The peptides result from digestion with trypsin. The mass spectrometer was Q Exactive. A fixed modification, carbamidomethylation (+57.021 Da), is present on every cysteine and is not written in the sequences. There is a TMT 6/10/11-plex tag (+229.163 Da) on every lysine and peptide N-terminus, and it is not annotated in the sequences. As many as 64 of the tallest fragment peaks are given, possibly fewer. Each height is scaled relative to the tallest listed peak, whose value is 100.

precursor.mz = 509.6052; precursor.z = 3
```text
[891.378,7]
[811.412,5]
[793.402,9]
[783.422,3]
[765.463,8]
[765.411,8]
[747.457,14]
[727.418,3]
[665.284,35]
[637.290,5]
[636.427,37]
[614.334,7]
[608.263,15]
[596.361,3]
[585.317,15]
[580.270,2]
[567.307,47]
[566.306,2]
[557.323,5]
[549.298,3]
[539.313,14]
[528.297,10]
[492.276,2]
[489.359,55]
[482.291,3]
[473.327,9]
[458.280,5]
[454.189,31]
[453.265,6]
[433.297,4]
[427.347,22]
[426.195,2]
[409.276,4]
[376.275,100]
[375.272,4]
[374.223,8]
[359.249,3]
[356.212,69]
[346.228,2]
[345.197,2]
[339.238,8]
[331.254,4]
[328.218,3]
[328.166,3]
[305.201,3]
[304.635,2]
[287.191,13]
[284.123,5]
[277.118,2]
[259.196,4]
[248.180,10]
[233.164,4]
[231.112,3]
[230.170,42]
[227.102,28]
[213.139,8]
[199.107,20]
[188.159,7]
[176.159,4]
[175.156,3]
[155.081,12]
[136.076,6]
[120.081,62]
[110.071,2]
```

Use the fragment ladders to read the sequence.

Precursor record: m/z 509.6052 | charge 3+ | neutral mass 1525.794 Da.

y fragments, read from the C-terminus, starting with one water and one proton (19.018):
y1 376.275: +357.257 = K(+229.16)
y2 489.359: +113.084 = L/I
y3 636.427: +147.068 = F
y4 765.463: +129.036 = E
Delta (MH+ - last y): 761.34 = a gap, not read here

With a proton (1.007) as the starting point, the b ladder from the N-terminus reads:
b1 287.191: +286.184 = G with the terminal +229.16
b2 454.189: +166.998 = S(+79.97)
b4 608.263: +154.074 = a gap consistent with G + P
b5 665.284: +57.021 = G
b7 891.378: +226.094 = a gap consistent with E + P
End of the b ladder to MH+ - H2O: 617.41 = a gap, not read here

The complement of y 765.463 lies 97.06 from b 665.284: P

Together the steps give GS[+79.9663](154.074 Da)GPEFLK, with each open stretch written as its mass. L stands for leucine or isoleucine, which have the same mass.

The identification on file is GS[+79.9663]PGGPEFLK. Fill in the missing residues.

PG weighs 154.074, for the gap of 154.074.
Calculated mass 1525.795 Da; observed 1525.794 Da.

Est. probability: 99%
Peak annotations: immonium F 120.081, internal-PG 155.081, internal-PE-CO 199.107, internal-PE 227.102, cleaved tag 230.170, a1 259.196, internal-EF 277.118, internal-GPE 284.123, b1 287.191, b2-H3PO4 356.212, y1-NH3 359.249, y1 376.275, a2 426.195, b3-H3PO4 453.265, b2 454.189, y2 489.359, b5-H3PO4 567.307, a4 580.270, b4 608.263, y3 636.427, a5 637.290, b5 665.284, y4-H2O 747.457, y4 765.463, b7-H3PO4 793.402, b7 891.378